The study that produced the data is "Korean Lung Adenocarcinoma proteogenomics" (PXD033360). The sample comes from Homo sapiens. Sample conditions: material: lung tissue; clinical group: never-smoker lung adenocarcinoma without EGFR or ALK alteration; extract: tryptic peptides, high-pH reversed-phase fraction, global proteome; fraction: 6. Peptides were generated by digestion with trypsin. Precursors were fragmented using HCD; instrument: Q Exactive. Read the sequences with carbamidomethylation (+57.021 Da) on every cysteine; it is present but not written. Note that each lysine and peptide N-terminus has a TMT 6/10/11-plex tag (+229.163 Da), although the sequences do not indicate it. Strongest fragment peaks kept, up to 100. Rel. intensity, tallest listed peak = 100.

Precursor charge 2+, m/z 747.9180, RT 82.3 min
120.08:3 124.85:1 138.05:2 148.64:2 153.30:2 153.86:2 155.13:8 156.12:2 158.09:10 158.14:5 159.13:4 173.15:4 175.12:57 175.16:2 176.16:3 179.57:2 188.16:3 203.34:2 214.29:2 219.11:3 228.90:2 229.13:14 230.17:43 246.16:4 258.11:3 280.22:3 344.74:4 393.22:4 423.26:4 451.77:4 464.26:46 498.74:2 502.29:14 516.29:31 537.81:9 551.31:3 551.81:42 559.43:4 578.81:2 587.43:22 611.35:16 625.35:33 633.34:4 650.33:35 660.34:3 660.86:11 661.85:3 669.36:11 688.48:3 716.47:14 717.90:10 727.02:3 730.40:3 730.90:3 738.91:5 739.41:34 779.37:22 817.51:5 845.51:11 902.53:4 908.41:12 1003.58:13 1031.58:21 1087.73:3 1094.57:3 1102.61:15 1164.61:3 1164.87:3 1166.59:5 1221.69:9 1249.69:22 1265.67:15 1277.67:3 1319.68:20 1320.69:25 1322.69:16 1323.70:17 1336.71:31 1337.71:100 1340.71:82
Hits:
* KEEGEAFAR, 99%
PTMs: only the fixed ones | Elemental formula: C60[13C]8H109N15[15N]2O20 | Precursor mass error: -2.0 ppm | Bonds covered: 8 of 8 | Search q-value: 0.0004 | Protein match: Ras-related protein Rab-2A (RAB2A, P61019)
Annotated peaks: {"imm. F": 120.08, "y(1)-NH3": 158.09, "y(1)": 175.12, "internal AF": 219.11, "y(2)-NH3": 229.13, "intact tag": 230.17, "y(2)": 246.16, "internal GEA": 258.11, "y(3)": 393.22, "b(4)++": 451.77, "y(4)": 464.26, "b(5)++": 516.29, "b(6)++": 551.81, "a(1)": 559.43, "b(1)": 587.43, "b(7)++": 625.35, "y(6)": 650.33, "b(8)++": 660.86, "a(2)": 688.48, "b(2)": 716.47, "precursor-H2O++": 738.91, "precursor-NH3++": 739.41, "y(7)": 779.37, "a(3)": 817.51, "b(3)": 845.51, "b(4)": 902.53, "y(8)": 908.41, "a(5)": 1003.58, "b(5)": 1031.58, "b(6)": 1102.61, "a(7)": 1221.69, "b(7)": 1249.69}